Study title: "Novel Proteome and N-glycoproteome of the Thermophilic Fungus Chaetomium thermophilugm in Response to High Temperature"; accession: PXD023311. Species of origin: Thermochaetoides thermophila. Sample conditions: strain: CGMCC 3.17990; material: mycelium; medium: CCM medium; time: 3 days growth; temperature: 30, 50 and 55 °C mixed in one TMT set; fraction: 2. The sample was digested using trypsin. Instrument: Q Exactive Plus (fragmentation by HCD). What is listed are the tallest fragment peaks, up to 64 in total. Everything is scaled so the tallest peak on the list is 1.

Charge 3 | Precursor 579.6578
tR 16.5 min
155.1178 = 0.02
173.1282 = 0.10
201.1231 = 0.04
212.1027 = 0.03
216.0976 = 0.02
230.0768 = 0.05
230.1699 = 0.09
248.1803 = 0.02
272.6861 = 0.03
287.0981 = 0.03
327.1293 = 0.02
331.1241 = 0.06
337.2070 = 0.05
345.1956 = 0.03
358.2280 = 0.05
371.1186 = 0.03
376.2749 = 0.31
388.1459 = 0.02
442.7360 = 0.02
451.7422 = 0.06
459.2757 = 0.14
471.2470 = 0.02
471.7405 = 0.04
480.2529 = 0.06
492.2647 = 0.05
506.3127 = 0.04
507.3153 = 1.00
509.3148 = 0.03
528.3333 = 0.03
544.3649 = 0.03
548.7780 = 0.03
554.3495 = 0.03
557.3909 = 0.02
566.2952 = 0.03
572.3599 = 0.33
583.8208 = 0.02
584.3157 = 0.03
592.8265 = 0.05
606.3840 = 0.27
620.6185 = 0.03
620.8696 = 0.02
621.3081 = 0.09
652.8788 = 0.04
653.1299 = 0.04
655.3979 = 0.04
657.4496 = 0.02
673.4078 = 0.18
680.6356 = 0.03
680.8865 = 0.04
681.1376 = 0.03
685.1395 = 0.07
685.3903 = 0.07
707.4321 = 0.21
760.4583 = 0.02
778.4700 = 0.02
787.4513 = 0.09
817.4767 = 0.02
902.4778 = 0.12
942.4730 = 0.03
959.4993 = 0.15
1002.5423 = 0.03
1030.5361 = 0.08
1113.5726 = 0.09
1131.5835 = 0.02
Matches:
1) (tmt)-QTITNDGATVMK(tmt)	99%
Mods: a TMT 6/10/11-plex tag on the N-terminus and a TMT 6/10/11-plex tag on K12; Theoretical neutral mass: 1735.9544 Da; Intensity explained: 75%; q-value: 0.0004; Protein: T-complex protein 1 subunit eta (CTHT_0018870, G0S2X8); Protein positions: 81-92; Observed mass: 1735.952 Da; Residues whose order the peaks leave open: none
Assignments: [(376.27, "y1"), (507.32, "y2"), (606.38, "y3"), (707.43, "y4"), (778.47, "y5"), (358.23, "b1"), (459.28, "b2"), (572.36, "b3"), (673.41, "b4"), (787.45, "b5"), (902.48, "b6"), (959.50, "b7"), (1030.54, "b8"), (1131.58, "b9"), (760.46, "y5-H2O"), (817.48, "y6-H2O"), (554.35, "b3-H2O"), (655.40, "b4-H2O"), (942.47, "b7-NH3"), (1113.57, "b9-H2O"), (544.36, "a3"), (1002.54, "a8"), (173.13, "int(TV-CO)"), (201.12, "int(TV)"), (216.10, "int(TN)"), (230.08, "int(ND)"), (287.10, "int(NDG)"), (331.12, "int(TND)"), (388.15, "int(TNDG)"), (230.17, "tag ion")]